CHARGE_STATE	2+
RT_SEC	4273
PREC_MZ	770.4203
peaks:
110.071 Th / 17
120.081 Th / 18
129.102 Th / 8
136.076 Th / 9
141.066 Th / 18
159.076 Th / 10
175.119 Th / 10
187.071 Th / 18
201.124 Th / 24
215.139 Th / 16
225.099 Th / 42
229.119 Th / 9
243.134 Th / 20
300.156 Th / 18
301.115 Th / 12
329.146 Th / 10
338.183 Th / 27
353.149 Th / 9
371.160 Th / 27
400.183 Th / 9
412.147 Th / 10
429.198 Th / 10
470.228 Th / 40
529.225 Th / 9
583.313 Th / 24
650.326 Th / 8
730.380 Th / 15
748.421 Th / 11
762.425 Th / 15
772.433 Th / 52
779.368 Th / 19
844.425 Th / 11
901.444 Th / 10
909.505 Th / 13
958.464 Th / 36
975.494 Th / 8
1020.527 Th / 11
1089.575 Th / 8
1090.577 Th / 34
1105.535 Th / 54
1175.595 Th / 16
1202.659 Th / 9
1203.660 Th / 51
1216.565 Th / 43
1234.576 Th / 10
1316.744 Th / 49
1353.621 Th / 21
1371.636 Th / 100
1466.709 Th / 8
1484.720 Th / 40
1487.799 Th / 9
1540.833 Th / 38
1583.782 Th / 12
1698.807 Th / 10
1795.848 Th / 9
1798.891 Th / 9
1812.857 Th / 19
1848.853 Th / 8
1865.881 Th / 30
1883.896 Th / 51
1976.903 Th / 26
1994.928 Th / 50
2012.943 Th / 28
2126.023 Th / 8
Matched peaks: 175.119 (y1) | 1089.575 (y10) | 1202.659 (y11) | 225.099 (b2) | 338.183 (b3) | 110.071 (imm(H))
Possible sequences: {"SHLLDQVTMLLGGR": "fairly confident, 90%"}
Monoisotopic mass: 1538.8239 Da | Matched intensity: 8% | Cleavages seen: 4 of 13 | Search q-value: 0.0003

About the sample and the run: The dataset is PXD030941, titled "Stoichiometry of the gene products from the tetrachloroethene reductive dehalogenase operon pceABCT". Digested with trypsin. Spectrometer: Orbitrap Exploris 480.